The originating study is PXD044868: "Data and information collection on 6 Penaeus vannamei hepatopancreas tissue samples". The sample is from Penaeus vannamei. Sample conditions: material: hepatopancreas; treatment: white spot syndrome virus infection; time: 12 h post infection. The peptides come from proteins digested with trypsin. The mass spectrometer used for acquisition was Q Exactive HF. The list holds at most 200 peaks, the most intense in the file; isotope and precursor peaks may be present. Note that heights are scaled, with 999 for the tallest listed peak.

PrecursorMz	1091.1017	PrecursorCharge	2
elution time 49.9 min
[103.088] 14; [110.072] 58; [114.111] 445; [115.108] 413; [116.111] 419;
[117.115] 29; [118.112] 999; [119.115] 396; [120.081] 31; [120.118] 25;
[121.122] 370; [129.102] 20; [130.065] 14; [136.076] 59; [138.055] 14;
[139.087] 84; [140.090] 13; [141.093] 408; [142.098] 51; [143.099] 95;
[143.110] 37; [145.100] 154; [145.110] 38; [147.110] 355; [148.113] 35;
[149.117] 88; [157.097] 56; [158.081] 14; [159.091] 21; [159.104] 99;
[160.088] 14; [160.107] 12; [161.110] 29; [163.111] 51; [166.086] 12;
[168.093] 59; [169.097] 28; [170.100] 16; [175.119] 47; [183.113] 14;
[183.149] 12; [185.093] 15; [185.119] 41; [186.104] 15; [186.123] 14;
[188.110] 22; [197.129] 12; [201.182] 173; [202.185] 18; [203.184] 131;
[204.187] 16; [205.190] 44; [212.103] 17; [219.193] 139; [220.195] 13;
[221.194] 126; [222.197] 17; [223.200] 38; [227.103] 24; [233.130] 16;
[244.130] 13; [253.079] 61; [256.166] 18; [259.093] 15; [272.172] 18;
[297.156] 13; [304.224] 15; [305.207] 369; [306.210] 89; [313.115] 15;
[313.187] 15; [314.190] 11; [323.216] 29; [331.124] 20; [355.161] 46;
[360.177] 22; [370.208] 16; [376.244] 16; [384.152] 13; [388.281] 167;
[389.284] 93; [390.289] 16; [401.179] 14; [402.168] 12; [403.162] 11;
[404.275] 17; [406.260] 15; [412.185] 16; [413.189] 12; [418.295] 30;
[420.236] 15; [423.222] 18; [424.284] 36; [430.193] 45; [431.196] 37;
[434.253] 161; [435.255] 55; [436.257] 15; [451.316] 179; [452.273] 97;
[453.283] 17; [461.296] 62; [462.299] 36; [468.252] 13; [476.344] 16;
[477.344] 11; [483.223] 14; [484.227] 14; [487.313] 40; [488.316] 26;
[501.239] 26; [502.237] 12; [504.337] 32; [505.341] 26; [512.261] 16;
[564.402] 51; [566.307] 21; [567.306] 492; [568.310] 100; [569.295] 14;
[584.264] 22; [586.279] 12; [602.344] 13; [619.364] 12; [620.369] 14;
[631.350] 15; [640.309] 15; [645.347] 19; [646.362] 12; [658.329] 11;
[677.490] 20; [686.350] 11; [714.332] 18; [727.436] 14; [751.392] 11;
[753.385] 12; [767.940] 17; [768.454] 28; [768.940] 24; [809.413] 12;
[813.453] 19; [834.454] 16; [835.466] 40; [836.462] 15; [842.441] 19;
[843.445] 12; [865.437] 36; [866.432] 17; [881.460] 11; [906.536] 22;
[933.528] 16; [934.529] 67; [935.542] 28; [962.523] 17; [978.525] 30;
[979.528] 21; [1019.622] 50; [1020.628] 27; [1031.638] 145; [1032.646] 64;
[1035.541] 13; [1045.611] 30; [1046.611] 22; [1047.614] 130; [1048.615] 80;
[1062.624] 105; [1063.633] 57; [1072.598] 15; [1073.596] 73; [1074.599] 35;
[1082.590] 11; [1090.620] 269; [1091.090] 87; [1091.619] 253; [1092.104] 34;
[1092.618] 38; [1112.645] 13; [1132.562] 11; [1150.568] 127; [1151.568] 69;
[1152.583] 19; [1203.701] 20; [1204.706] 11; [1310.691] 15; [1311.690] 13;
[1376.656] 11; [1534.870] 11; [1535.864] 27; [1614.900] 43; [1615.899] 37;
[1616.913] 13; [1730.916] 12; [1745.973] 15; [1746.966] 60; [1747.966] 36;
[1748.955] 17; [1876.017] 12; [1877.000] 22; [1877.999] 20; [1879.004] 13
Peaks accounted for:
| m/z | ion |
|---|---|
| 451.32 | y1 |
| 564.40 | y2 |
| 677.49 | y3 |
| 1031.64 | y6 |
| 1203.70 | y8 |
| 602.34 | y8++ |
| 1614.90 | y12 |
| 452.27 | b1 |
| 567.31 | b2 |
| 751.39 | b4 |
| 865.44 | b5 |
| 978.53 | b6 |
| 1035.54 | b7 |
| 1150.57 | b8 |
| 1376.66 | b10 |
| 1730.92 | b13 |
| 646.36 | b3-H2O |
| 1132.56 | b8-H2O |
| 424.28 | a1 |
| 1082.59 | p-NH3++ |
| 355.16 | int(PEQ) |
| 584.26 | int(PSNIGD) |
| 114.11 | tag reporter |
| 115.11 | tag reporter |
| 116.11 | tag reporter |
| 117.12 | tag reporter |
| 118.11 | tag reporter |
| 119.12 | tag reporter |
| 120.12 | tag reporter |
| 121.12 | tag reporter |
| 568.31 | b2 M+1 |
| 866.43 | b5 M+1 |
| 979.53 | b6 M+1 |
| 1032.65 | y6 M+1 |
| 1151.57 | b8 M+1 |
| 1204.71 | y8 M+1 |
| 1615.90 | y12 M+1 |
| 1616.91 | y12 M+2 |
Putative peptide: [iTRAQ8plex]-FDPSNIGDPEQLLK[iTRAQ8plex] [near certain]
Modified residues: an iTRAQ 8-plex tag on the N-terminus and an iTRAQ 8-plex tag on K14
Formula: C84[13C]14H157N23[15N]2O30
Precursor error: -2.3 ppm
Explained intensity: 41%
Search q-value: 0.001
Species: Penaeus vannamei
Measured neutral mass: 2180.189 Da